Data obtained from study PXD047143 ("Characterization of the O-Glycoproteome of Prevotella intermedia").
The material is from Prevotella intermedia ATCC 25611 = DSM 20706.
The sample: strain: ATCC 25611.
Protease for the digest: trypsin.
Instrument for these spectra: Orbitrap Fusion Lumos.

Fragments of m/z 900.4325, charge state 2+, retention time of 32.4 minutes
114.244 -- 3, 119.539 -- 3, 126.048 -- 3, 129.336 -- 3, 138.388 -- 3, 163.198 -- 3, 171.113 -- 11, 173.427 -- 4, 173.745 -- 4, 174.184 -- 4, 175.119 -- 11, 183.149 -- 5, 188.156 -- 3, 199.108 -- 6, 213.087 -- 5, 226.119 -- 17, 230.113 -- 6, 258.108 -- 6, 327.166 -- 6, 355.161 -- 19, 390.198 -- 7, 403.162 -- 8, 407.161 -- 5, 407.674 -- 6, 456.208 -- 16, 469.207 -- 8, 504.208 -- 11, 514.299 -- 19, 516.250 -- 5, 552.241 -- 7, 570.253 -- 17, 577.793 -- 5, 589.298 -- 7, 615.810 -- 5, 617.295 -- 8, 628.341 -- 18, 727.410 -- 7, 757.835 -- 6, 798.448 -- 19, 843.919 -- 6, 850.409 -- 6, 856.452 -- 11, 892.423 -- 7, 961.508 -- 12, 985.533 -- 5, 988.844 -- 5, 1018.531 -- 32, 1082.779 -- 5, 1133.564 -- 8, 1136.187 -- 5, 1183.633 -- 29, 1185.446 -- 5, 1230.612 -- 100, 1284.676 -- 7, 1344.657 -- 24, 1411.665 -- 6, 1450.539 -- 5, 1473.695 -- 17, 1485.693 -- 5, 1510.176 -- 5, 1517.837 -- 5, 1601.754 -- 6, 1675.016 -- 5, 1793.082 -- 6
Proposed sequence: TPQENPDGYAVNPIER, 0.99
Mods: none | Elemental formula: C77H118N22O28 | Mass error: +1.0 ppm | Share of listed intensity explained: 65% | Cleavages seen: 12 of 15 | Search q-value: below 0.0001 | Observed mass: 1798.850 Da | Order not fixed by the main ion series: T1-P2, P13-E15
Marked peaks: a2 171.11, y1 175.12, b2 199.11, PD internal 213.09, PQ internal 226.12, QE-28 internal 230.11, QE internal 258.11, b3 327.17, PQE internal 355.16, b4 456.21, PQEN internal 469.21, PDGYA internal 504.21, y4 514.30, b5-18 552.24, b5 570.25, y11^2 615.81, y5 628.34, y6 727.41, y7 798.45, y8 961.51, y9 1018.53, y10 1133.56, y11 1230.61, y12 1344.66, y13 1473.70, y14 1601.75